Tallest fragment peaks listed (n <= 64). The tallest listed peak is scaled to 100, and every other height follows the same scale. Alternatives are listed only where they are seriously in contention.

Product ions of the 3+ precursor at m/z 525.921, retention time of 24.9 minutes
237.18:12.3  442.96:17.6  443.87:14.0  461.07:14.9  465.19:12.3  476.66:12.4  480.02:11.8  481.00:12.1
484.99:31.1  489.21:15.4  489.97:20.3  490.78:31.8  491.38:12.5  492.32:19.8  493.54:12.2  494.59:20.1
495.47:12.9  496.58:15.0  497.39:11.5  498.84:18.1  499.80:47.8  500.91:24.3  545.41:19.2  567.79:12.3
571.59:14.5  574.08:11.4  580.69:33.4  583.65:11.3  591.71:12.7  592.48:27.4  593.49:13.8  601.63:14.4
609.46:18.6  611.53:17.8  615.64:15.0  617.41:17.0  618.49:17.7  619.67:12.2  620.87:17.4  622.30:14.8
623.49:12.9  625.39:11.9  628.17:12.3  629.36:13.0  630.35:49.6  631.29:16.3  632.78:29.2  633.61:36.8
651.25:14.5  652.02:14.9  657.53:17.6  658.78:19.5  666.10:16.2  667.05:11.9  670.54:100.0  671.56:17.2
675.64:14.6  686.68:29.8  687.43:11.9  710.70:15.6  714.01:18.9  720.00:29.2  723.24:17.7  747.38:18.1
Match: HVVEQVHEEQE[Carbamidomethyl]R [weak, 60%] or HVVEQVHEE[Carbamidomethyl]QER [very weak, 10%]
The fragments leave the site open.
Measured neutral mass: 1574.741 Da
Fragment annotation (first sequence):
237.18:12.3(b2)  442.96:17.6(y6 2+)  443.87:14.0(?)  461.07:14.9(?)  465.19:12.3(b4)  476.66:12.4(?)  480.02:11.8(b8 2+)  481.00:12.1(?)
484.99:31.1(?)  489.21:15.4(y3)  489.97:20.3(?)  490.78:31.8(?)  491.38:12.5(?)  492.32:19.8(y7 2+)  493.54:12.2(?)  494.59:20.1(?)
495.47:12.9(?)  496.58:15.0(?)  497.39:11.5(?)  498.84:18.1(?)  499.80:47.8(?)  500.91:24.3(?)  545.41:19.2(?)  567.79:12.3(?)
571.59:14.5(?)  574.08:11.4(?)  580.69:33.4(?)  583.65:11.3(?)  591.71:12.7(?)  592.48:27.4(?)  593.49:13.8(?)  601.63:14.4(?)
609.46:18.6(?)  611.53:17.8(?)  615.64:15.0(?)  617.41:17.0(?)  618.49:17.7(?)  619.67:12.2(?)  620.87:17.4(y9 2+)  622.30:14.8(?)
623.49:12.9(?)  625.39:11.9(?)  628.17:12.3(?)  629.36:13.0(?)  630.35:49.6(?)  631.29:16.3(?)  632.78:29.2(?)  633.61:36.8(?)
651.25:14.5(?)  652.02:14.9(?)  657.53:17.6(?)  658.78:19.5(?)  666.10:16.2(?)  667.05:11.9(?)  670.54:100.0(y10 2+)  671.56:17.2(?)
675.64:14.6(?)  686.68:29.8(?)  687.43:11.9(?)  710.70:15.6(?)  714.01:18.9(?)  720.00:29.2(y11 2+)  723.24:17.7(?)  747.38:18.1(y5)

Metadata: Taxonomy: Drosophila melanogaster. The sample: material: brain (adult neurons); genotype: elavGS-driven polyPR (90-100 repeats) with GSTAP tag; treatment: bait: polyPR; extract: tandem affinity purification (GSTAP). The proteins had been digested by trypsin. Mass spectrometer: LTQ Orbitrap Velos. Fragmentation method: CID. MS2 resolution: low (0.5 m/z tolerance).